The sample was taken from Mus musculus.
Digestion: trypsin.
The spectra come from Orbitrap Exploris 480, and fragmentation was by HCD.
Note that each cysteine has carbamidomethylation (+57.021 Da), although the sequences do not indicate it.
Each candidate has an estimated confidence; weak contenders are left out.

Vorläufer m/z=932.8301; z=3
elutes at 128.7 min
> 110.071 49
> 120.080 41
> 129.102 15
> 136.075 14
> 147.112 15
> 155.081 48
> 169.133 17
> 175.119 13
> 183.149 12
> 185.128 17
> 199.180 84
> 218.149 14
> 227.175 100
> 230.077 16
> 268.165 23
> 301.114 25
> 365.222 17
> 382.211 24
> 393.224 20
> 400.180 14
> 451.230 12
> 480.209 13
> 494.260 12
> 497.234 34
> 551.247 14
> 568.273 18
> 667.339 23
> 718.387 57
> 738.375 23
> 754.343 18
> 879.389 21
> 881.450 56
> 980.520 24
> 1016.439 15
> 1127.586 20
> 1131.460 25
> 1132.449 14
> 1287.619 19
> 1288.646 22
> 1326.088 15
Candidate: IAIAALEVLEEENLAENADKMGAILR, probability 60%; else something else, probability 40%
Measured neutral mass: 2795.468 Da
Marked peaks:
y1 +R	175.119
y12	1288.646
b2 +IA	185.128
Another precursor seems to contribute: ILIPGINDAVAPVTDEEHALYDHIDFDMEEFAK [z=4] - y1 147.112, y2 218.149, b2 227.175, y4 494.260, y6 754.343, y8 1016.439, y9 1131.460